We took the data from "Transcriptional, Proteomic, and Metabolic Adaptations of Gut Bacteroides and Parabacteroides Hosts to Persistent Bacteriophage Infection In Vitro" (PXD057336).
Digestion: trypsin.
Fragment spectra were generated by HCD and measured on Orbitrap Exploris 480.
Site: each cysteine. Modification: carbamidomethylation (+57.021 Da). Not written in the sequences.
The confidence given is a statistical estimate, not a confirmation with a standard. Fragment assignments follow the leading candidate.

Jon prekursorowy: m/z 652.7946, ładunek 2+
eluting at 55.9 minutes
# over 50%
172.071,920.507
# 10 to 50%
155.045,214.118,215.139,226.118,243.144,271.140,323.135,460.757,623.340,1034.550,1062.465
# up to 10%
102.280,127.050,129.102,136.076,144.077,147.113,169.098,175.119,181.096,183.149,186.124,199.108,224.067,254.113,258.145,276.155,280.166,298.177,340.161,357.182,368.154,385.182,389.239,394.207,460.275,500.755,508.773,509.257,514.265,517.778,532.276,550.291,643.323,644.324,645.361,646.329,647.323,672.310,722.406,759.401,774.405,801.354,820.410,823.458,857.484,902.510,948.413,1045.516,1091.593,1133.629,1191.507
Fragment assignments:
| m/z | ion |
|---|---|
| 1062.465 | y8+ |
| 215.139 | a2+ |
| 801.354 | y6+ |
| 672.310 | y5+ |
| 1191.507 | y9+ |
| 948.413 | y7+ |
| 175.119 | y1+ |
| 136.076 | immonium Y |
Call: IENFEYNGYR
Probability correct: 0.90
PTMs: none | Molecular formula: C59H81N15O19 | Calculated monoisotopic mass: 1303.5833 Da | Intensity explained: 8% | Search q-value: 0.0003 | Neutral mass: 1303.575 Da
Likely also present: GNVNPTVYAIEK (2+, m/z 652.85): y1+ 147.113, b2+ 172.071, b3+ 271.140, y2+ 276.155, b4+ 385.182, y3+ 389.239, y4+ 460.275, y5+ 623.340, y6+ 722.406, y7+ 823.458, y8+ 920.507, y9+ 1034.550, y10+ 1133.629